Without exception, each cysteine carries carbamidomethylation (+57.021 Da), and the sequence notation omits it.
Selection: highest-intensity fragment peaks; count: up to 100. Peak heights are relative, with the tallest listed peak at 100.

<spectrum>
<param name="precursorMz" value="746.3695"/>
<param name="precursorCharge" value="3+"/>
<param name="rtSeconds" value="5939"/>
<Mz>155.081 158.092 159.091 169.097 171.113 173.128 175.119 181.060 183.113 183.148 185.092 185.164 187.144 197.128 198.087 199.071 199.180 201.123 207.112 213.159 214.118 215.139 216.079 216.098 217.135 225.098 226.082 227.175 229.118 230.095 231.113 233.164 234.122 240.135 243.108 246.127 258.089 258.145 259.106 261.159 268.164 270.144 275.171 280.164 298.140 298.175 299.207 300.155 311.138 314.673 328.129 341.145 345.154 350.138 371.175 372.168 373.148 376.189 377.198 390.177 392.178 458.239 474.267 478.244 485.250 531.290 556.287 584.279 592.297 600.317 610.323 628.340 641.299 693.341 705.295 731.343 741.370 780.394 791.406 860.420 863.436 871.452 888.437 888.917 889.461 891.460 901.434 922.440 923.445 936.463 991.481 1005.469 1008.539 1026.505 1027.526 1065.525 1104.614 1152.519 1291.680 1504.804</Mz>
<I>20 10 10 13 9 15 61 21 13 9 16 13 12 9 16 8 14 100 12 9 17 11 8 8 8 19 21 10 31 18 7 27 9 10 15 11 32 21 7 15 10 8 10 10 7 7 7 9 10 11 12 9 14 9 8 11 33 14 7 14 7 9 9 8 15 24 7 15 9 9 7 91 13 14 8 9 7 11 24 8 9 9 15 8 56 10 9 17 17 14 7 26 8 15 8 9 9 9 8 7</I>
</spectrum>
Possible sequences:
* QNFLLFDMTTHPVTNTTEK (90%)
Mods: none
Chemical formula: C99H153N25O32S
Mass error: +1.5 ppm
Matched intensity: 23%
Bond coverage: 8 of 18
Taxon: Homo sapiens
Order taken from the database: Q1-N2, L4-T10, P12-V13, T17-K19
Peak annotations:
ion	m/z
b2-H2O	225.098
b2-NH3	226.082
y4-NH3²⁺	231.113
b2	243.108
y2-H2O	258.145
int PVT-H2O	280.164
int PVT	298.175
b3-H2O	372.168
b3-NH3	373.148
int LFD	376.189
y3	377.198
b3	390.177
y4	478.244
b4-H2O	485.250
y5	592.297
y6	693.341
b7-H2O	860.420
y8-H2O	871.452
y8	889.461
b16-NH3²⁺	922.440
b8-H2O	991.481
y9	1026.505

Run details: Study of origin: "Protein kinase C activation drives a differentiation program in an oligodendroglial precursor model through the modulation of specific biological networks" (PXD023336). Species of origin: Homo sapiens. Conditions of this sample: strain: MO3.13 oligodendroglial cell line; material: cells; treatment: untreated control; medium: DMEM high glucose with 10% FBS. Digest: trypsin. How were the spectra acquired? On Q Exactive, using HCD.